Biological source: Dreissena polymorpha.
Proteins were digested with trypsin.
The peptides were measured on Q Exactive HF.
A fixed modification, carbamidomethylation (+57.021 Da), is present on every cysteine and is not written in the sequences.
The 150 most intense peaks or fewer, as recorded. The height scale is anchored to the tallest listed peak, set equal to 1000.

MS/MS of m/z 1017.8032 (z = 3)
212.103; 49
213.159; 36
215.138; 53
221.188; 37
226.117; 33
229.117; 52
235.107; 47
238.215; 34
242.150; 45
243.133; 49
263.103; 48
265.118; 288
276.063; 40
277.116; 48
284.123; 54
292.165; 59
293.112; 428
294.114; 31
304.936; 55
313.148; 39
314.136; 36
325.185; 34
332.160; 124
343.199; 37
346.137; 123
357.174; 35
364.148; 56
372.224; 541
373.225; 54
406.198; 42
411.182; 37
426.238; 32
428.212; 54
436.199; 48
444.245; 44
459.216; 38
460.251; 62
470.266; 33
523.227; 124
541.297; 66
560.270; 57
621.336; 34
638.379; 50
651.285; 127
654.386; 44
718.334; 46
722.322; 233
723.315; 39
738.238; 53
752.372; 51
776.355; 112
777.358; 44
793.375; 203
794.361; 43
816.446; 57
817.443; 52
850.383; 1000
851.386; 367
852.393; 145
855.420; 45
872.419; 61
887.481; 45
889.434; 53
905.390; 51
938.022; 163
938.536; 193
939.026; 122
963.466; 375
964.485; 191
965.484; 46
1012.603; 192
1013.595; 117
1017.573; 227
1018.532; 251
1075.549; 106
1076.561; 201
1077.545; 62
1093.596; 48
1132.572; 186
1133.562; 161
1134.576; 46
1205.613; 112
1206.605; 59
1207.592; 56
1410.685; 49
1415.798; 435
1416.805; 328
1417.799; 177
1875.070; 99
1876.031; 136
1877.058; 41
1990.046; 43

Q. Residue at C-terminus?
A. Arginine (R)

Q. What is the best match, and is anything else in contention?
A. DFTLNNAISYVCDEGFELIGAAQSTCR, 0.99

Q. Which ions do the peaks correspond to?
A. 235.11 a2, 242.15 int(IGA), 263.10 b2, 346.14 b3-H2O, 364.15 b3, 436.20 y3, 459.22 b4-H2O, 523.23 y4, 651.29 y5, 722.32 y6, 776.36 b7, 777.36 b7 13C, 793.38 y7, 850.38 y8, 851.39 y8 13C, 852.39 y8 13C2, 872.42 b8-NH3, 889.43 b8, 963.47 y9, 1076.56 y10, 1205.61 y11

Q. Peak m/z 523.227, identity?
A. You are looking at y4 at m/z 523.227, which corresponds to the last 4 residues (STCR), charge 1+.